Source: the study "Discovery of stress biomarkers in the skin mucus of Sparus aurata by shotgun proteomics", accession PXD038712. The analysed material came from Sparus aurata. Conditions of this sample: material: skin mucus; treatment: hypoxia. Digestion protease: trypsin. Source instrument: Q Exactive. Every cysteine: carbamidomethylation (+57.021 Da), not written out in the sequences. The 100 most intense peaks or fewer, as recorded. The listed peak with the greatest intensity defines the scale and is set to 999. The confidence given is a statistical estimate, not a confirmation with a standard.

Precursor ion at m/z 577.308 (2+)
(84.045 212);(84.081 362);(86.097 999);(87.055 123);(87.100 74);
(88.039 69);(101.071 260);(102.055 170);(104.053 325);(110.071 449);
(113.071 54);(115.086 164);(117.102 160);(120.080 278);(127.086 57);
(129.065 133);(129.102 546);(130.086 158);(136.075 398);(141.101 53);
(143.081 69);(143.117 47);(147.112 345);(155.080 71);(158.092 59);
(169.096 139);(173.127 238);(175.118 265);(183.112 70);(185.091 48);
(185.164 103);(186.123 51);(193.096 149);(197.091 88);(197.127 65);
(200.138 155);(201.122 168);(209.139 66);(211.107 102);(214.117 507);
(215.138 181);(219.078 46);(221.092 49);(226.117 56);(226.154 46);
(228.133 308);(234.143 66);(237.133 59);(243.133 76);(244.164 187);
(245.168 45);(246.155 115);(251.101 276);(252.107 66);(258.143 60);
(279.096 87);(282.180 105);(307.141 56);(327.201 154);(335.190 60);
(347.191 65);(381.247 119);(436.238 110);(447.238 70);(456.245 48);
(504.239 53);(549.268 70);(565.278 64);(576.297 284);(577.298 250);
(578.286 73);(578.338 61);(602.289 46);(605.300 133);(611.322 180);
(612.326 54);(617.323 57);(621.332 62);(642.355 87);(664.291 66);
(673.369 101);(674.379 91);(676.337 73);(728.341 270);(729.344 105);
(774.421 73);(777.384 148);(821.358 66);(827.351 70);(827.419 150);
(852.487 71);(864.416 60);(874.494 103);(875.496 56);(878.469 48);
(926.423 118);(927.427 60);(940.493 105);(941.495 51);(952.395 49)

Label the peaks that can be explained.
y1 at 147.112; y2 at 234.143; y3 at 335.190; y4 at 436.238; y5 at 565.278; y6 at 728.341; y8 at 940.493; b2 at 214.117; b3 at 327.201; y1-H2O at 129.102; y1-NH3 at 130.086; b2-NH3 at 197.091; a2 at 186.123; immonium E-H2O at 84.045; immonium K-NH3 at 84.081; immonium L/I at 86.097; immonium N at 87.055; immonium E at 102.055; immonium Y at 136.075; immonium L/I 13C at 87.100; y6 13C at 729.344; y8 13C at 941.495

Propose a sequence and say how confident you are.
- VNLVYETTSK, probability 0.99

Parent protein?
Cingulin b (cgnb, A0A671UQ60), residues 421 to 430.

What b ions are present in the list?
b2 and b3.

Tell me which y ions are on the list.
y1, y2, y3, y4, y5, y6 and y8.